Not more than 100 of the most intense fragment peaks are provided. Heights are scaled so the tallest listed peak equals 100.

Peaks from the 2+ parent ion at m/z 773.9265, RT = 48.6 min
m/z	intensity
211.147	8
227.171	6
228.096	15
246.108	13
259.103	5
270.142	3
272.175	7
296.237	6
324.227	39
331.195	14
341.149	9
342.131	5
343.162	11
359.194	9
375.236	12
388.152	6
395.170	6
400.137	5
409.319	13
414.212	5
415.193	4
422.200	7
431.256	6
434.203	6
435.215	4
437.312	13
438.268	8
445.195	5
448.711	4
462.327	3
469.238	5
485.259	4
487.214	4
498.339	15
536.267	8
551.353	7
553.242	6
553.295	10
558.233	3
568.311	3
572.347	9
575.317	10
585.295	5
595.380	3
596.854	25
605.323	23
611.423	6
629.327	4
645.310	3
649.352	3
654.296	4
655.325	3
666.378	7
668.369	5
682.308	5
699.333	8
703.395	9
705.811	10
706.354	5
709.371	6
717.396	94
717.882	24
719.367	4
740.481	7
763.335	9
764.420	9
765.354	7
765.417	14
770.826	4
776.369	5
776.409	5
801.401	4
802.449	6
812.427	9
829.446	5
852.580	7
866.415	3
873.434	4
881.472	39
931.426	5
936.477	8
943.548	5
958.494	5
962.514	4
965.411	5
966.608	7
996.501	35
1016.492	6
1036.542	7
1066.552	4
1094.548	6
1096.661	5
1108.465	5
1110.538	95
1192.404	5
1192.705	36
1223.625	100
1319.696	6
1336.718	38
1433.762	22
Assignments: y3 = 375.236; y5 = 605.323; y7 = 881.472; y8 = 996.501; y9 = 1110.538; y10 = 1223.625; y11 = 1336.718; y12 = 1433.762; b2 = 211.147; b3 = 324.227; b4 = 437.312; b5 = 551.353; b6 = 666.378; b7 = 829.446; y11-NH3 = 1319.696; b6-NH3 = 649.352; b7-NH3 = 812.427; a3 = 296.237; a4 = 409.319; precursor-NH3 2+ = 765.417; LND internal = 343.162; PILN internal = 438.268; PILND internal = 553.295
Likeliest peptide: IPILNDYITEVTR
Conf.: 99%
Modifications: none
Formula: C70H115N17O22
Calculated monoisotopic mass: 1545.8403 Da
Precursor error: -1.2 ppm
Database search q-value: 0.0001
Neutral mass: 1545.838 Da
Residues whose order the peaks leave open: T9-E10, V11-R13

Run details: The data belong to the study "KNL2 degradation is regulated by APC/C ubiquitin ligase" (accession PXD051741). The sample was prepared from Arabidopsis thaliana. The sample: extract: IgG bead affinity purification, in-gel tryptic digest. Protease: trypsin. For these measurements the instrument was maXis.